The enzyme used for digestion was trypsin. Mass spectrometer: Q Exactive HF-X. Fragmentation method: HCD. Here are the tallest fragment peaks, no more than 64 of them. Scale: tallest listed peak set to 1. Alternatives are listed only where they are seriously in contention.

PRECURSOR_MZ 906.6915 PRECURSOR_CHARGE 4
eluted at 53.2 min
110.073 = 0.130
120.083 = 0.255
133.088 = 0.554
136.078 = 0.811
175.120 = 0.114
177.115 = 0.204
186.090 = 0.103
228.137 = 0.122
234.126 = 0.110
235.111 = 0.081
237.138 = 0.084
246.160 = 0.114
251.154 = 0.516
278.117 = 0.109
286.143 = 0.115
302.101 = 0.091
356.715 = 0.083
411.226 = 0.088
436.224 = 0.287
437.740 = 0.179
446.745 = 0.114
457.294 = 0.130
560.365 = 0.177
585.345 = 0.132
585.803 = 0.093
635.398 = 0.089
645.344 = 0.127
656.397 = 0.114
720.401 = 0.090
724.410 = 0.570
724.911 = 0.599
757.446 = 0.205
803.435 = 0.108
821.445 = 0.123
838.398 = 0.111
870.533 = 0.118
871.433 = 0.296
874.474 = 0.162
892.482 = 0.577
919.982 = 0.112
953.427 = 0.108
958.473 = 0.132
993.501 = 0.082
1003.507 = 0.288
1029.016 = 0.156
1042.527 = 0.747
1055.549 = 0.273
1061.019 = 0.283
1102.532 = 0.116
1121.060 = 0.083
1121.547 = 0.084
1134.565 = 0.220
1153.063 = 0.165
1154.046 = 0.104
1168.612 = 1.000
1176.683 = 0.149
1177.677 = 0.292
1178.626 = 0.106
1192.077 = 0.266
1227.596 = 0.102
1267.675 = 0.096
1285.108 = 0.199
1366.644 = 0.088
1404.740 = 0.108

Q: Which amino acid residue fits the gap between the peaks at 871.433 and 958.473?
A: The residue matching the gap of 87.040 is serine (S), residue mass 87.032.

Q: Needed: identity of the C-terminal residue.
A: Arginine, symbol R.

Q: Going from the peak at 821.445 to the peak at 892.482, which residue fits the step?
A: A residue mass of 71.037, that of alanine (A), matches the observed gap of 71.037.

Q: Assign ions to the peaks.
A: 1168.612 y11 | 136.078 immonium Y | 892.482 b8 | 251.154 b2 | 871.433 y8 | 1003.507 y19(2+) | 436.224 y8(2+) | 1061.019 y20(2+) | 1055.549 b9 | 1192.077 y22(2+) | 120.083 immonium F | 1134.565 y21(2+) | 1285.108 y24(2+) | 437.740 b8-H2O(2+) | 560.365 b5 | 874.474 b8-H2O | 958.473 y9 | 110.073 immonium H | 645.344 y6 | 821.445 b7 | 246.160 y2 | 175.120 y1 | 446.745 b8(2+) | 803.435 b7-H2O | 1404.740 y13 | 1227.596 y23(2+) | 1267.675 y12 | 302.101 int N(deam)AD | 720.401 b6 | 411.226 b7(2+) | 1366.644 y25(2+) | 237.138 int VH | 235.111 int AY

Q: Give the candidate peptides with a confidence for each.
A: LHPLVC(cam)TAYN(deam)ADFDGDQMAVHVPLSPEAQAEAR (very likely)

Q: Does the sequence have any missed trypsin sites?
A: Missed cleavages: none.

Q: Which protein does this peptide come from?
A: DNA-directed RNA polymerase subunit beta' (rpoC, P77839, Brochothrix thermosphacta), residues 438 to 470.

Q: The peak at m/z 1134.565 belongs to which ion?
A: m/z 1134.565 represents y21(2+), namely the last 21 residues (FDGDQMAVHVPLSPEAQAEAR), charge 2+.

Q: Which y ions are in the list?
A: y1, y2, y6, y8, y9, y11, y12, y13, y19, y20, y21, y22, y23, y24 and y25.